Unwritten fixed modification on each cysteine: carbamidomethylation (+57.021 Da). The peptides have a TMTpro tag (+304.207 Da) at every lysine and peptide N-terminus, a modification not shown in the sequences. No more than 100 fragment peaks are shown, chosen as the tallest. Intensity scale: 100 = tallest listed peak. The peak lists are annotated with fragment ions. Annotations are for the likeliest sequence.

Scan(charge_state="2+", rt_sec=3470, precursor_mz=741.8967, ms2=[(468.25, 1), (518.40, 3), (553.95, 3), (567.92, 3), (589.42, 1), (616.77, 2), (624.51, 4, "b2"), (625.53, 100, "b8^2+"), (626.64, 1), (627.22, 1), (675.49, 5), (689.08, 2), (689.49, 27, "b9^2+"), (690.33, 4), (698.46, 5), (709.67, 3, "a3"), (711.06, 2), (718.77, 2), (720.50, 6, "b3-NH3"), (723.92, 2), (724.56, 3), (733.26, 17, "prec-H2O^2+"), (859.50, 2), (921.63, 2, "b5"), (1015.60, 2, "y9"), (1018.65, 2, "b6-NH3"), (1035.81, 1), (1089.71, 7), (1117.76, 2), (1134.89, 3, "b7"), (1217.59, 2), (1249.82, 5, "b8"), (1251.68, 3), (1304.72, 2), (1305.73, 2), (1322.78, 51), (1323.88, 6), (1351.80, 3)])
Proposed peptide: YRLPSNVDQS
ID confidence: 99%
Runners-up: nothing close
Theoretical neutral mass: 1481.7799 Da
Error: -0.7 ppm
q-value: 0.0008
Protein's organism: Mus musculus
Peptide ends: one end was not made by the enzyme
Stretches of unproven order: L3-S5, N6-V7

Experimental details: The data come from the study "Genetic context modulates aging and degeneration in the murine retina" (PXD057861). The sample was taken from Mus musculus. Proteomics part of a multi-omics study of retinal aging across nine genetically diverse mouse strains (C57BL/6J, 129S1/SvImJ, NZO/HlLtJ, WSB/EiJ, CAST/EiJ, PWK/PhJ, NOD/ShiLtJ, A/J, BALB/cJ) at 4, 12 and 18+ months in both sexes. Retinal samples were randomized into TMTpro 16-plex multiplexes with a pooled carrier channel, so each run mixes strains and ages. Digested with trypsin. MS/MS on Orbitrap Eclipse, fragmentation by CID. Expect fragment mass errors of up to 0.5 m/z.